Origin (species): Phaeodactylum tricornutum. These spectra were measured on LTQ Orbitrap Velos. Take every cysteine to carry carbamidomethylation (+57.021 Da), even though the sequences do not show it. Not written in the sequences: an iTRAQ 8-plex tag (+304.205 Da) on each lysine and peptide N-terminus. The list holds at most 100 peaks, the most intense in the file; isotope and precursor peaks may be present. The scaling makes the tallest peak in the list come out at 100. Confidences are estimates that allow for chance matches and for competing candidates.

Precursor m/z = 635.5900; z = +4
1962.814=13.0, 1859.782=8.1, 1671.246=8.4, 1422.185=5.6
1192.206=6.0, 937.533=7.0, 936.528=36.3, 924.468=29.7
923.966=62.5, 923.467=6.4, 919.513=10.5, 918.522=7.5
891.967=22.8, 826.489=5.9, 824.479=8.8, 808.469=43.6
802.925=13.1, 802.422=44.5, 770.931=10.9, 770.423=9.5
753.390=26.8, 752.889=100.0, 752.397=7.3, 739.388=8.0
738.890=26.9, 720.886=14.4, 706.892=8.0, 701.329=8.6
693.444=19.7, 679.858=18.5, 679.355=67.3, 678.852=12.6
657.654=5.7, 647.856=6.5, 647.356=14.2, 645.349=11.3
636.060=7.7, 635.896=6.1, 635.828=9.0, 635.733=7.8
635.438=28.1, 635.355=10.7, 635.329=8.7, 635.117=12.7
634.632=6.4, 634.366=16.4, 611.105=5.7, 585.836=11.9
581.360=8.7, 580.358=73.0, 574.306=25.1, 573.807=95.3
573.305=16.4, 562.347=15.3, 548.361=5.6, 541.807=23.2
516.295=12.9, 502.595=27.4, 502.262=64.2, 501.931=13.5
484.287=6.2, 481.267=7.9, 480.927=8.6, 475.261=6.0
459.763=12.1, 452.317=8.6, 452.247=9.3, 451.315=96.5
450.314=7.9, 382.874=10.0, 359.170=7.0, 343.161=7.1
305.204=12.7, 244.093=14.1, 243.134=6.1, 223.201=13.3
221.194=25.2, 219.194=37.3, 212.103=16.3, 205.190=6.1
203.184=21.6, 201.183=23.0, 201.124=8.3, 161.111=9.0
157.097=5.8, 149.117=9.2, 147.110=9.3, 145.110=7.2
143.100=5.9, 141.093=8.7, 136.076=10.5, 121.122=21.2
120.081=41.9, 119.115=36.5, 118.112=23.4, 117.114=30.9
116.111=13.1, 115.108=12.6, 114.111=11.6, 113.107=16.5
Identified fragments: no assignments
Best hit: no peptide assigned
Precursor neutral mass: 2538.331 Da